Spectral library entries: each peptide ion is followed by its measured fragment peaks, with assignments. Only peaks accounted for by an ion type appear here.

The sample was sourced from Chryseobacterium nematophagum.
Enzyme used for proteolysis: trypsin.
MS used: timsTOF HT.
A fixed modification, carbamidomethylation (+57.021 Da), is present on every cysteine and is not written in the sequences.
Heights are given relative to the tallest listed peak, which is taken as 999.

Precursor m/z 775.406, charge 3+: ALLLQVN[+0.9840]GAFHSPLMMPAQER
298.214 178 b3
411.296 111 b4
539.356 87 b5
600.308 177 y5
638.419 108 b6
648.815 44 y11(2+)
714.028 129 y19(3+)
731.353 127 y6
786.373 83 y14(2+)
843.888 206 y15(2+)
844.395 275 y7-H2O
862.386 113 y7
1061.520 47 y19-H2O(2+)
1072.520 126 y9
1159.560 83 y10
1252.668 71 b12
1514.721 92 y13
1785.845 911 y16
1896.887 397 y17-NH3
1913.905 735 y17
2008.952 50 y18-H2O
2026.991 999 y18
2123.043 86 y19-NH3
2140.070 517 y19
2253.169 67 y20
Posterior probability: 0.99